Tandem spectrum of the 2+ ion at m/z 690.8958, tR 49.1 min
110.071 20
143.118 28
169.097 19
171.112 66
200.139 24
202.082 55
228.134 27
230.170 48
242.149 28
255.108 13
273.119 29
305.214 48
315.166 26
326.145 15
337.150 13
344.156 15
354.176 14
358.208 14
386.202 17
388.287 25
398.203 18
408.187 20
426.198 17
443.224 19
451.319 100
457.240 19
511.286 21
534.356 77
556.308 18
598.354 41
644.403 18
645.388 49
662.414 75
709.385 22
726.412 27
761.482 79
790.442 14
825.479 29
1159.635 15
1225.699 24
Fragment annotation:
451.32 → y1 +K[TMTpro]
598.35 → y2 +M[Oxidation]
726.41 → y3 +Q
825.48 → y4 +V
171.11 → b2 +VA
242.15 → b3 +A
443.22 → b5 +SN
556.31 → b6 +I
534.36 → y2-CH4SO
662.41 → y3-CH4SO
709.39 → y3-NH3
761.48 → y4-CH4SO
426.20 → b5-NH3
143.12 → a2
255.11 → internal ASN-H2O
273.12 → internal ASN
315.17 → internal SNI
344.16 → internal AASN
386.20 → internal ASNI
305.21 → intact tag
Assignment: VAASNIVQM[Oxidation]K[TMTpro] (confident)
Modifications: oxidation on M9 and a TMTpro tag on K10 | Cleavages seen: 7 of 9 | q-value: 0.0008 | Source protein: Proteasome subunit beta type-2 (Psmb2, Q9R1P3) | Protein positions: 20-29 | Taxon: Mus musculus

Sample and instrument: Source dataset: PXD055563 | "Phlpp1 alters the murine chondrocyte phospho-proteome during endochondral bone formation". The sample under study is from Mus musculus. The sample: material: chondrocytes; extract: total protein (unenriched); fraction: 11. Cleaved with trypsin. Measured on Orbitrap Fusion Lumos.